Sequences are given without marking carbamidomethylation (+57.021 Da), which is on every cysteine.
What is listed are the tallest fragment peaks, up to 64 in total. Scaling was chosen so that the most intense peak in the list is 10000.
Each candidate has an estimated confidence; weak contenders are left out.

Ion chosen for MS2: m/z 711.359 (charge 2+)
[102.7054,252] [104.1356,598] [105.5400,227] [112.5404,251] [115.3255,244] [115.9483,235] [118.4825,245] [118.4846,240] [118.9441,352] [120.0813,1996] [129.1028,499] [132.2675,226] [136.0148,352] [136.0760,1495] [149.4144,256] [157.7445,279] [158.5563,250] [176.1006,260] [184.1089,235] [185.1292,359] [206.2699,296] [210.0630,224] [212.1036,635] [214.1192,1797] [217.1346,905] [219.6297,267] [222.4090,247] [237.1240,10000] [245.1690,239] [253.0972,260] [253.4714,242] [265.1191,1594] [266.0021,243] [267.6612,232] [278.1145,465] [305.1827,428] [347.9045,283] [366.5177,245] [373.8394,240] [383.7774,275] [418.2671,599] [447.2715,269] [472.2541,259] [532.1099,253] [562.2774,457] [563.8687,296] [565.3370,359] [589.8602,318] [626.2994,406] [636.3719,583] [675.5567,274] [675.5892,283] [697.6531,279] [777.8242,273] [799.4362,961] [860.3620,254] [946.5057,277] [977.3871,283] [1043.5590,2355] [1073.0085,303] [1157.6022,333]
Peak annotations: 305.1827 y3 +ASK, 418.2671 y4 +L, 565.3370 y5 +F, 636.3719 y6 +A, 799.4362 y7 +Y, 946.5057 y8 +F, 1043.5590 y9 +P, 1157.6022 y10 +N, 265.1191 b2 +TY, 129.1028 y1-H2O, 237.1240 a2, 184.1089 int NP-CO, 185.1292 int LA, 212.1036 int NP, 278.1145 int YN, 626.2994 int PFYAF, 120.0813 imm F, 136.0760 imm Y
Top hit: TYNPFYAFLASK (99%)
Modifications: none
Molecular formula: C70H96N14O18
Calculated mass: 1420.7027 Da
Bond coverage: 8 of 11
Species: Mus musculus
Neutral mass: 1420.703 Da
Residues the ladder does not order: T1-Y2, A10-K12

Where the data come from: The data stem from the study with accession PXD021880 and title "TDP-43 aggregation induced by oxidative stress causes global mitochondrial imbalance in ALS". In terms of species, the sample is from Mus musculus. The enzyme used for digestion was trypsin. Analysis was carried out on Q Exactive HF. Fragment m/z values are singly charged equivalents where a charge could be assigned, and as recorded otherwise.